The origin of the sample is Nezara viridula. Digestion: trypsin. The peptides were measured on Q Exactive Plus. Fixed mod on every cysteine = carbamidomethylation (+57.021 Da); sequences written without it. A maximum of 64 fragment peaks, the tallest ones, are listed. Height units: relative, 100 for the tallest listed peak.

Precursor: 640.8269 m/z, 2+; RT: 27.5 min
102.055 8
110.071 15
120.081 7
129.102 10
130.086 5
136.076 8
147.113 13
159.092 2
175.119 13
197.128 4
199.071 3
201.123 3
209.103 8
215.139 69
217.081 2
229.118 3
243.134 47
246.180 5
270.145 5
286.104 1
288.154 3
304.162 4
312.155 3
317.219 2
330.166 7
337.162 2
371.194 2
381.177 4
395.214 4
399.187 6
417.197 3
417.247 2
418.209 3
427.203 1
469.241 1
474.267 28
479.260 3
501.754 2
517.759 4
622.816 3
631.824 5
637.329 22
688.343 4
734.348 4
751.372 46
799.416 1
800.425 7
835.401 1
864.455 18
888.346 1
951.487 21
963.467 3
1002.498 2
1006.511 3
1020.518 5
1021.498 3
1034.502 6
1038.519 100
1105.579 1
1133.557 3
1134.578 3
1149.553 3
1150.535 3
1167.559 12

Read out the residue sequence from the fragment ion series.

Neutral precursor mass: 1279.639 Da, from m/z 640.8269 at charge 2+.

y fragments, read from the C-terminus, starting with one water and one proton (19.018):
y1 175.119: +156.101 = R
y2 304.162: +129.043 = E
y3 417.247: +113.085 = L/I
y4 474.267: +57.020 = G
y5 637.329: +163.062 = Y
y6 751.372: +114.043 = N
y7 864.455: +113.083 = L/I
y8 951.487: +87.032 = S
y9 1038.519: +87.032 = S
y10 1167.559: +129.040 = E
Mass difference, last y ion to MH+: 113.09 = L/I

Start at 1.007 (a proton) and follow the b series from the N-terminus:
b2 243.134: +242.127 = a mass that would fit E + L/I, or K + N
b3 330.166: +87.032 = S
b4 417.197: +87.031 = S

The peptide in the match is LESSLNYGLER, at 1279.641 Da by calculation. The steps do not tell L from I, so the letters chosen there are not shown by the ladders.

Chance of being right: 0.99
Fragment annotation: 102.06 = imm(E) | 136.08 = imm(Y) | 175.12 = y1 | 199.07 = int. ES-H2O | 201.12 = int. SL | 215.14 = a2 | 217.08 = int. ES | 243.13 = b2 | 270.15 = int. SSL-H2O | 288.15 = int. SSL | 304.16 = y2 | 312.16 = b3-H2O | 330.17 = b3 | 399.19 = b4-H2O | 417.20 = b4 | 417.25 = y3 | 474.27 = y4 | 631.82 = precursor-H2O²⁺ | 637.33 = y5 | 734.35 = y6-NH3 | 751.37 = y6 | 864.46 = y7 | 951.49 = y8 | 1020.52 = y9-H2O | 1021.50 = y9-NH3 | 1038.52 = y9 | 1149.55 = y10-H2O | 1150.54 = y10-NH3 | 1167.56 = y10